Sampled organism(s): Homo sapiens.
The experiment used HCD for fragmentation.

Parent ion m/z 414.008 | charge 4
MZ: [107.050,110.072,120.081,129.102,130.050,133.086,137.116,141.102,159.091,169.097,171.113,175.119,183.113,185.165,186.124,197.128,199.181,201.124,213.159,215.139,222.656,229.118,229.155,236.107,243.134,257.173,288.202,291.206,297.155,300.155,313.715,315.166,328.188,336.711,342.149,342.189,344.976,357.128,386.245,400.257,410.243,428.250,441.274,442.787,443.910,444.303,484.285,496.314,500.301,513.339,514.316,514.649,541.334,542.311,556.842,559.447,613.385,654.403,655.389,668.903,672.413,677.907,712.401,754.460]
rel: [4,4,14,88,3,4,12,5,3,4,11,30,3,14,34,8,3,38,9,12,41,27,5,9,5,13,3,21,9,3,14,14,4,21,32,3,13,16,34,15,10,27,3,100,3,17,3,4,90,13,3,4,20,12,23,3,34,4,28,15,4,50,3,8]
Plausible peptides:
#1 IGKEIIDLVLDRIR: confident, 99%
Calculated mass: 1651.9985 Da | Intensity explained: 71% | Cleavages seen: 11 of 13 | Observed mass: 1652.003 Da
Identified fragments:
* 141.102 = b3-H2O^2+
* 171.113 = b2
* 175.119 = y1
* 185.165 = int(LV-CO)
* 186.124 = int(GK)
* 201.124 = int(ID-CO)
* 213.159 = int(LV)
* 215.139 = int(EI-CO)
* 222.656 = y3^2+
* 229.118 = int(ID)
* 243.134 = int(EI)
* 288.202 = y2
* 297.155 = int(GKE-H2O)
* 315.166 = int(GKE)
* 328.188 = int(DLV)
* 336.711 = y5^2+
* 386.245 = y6^2+
* 400.257 = a4
* 410.243 = b4-H2O
* 428.250 = b4
* 441.274 = int(IDLV)
* 442.787 = y7^2+
* 444.303 = y3
* 484.285 = int(VLDR)
* 500.301 = y8^2+
* 513.339 = a5
* 541.334 = b5
* 556.842 = y9^2+
* 613.385 = y10^2+
* 654.403 = y5-H2O
* 655.389 = y5-NH3
* 668.903 = y11-H2O^2+
* 672.413 = y5
* 677.907 = y11^2+
* 754.460 = y6-NH3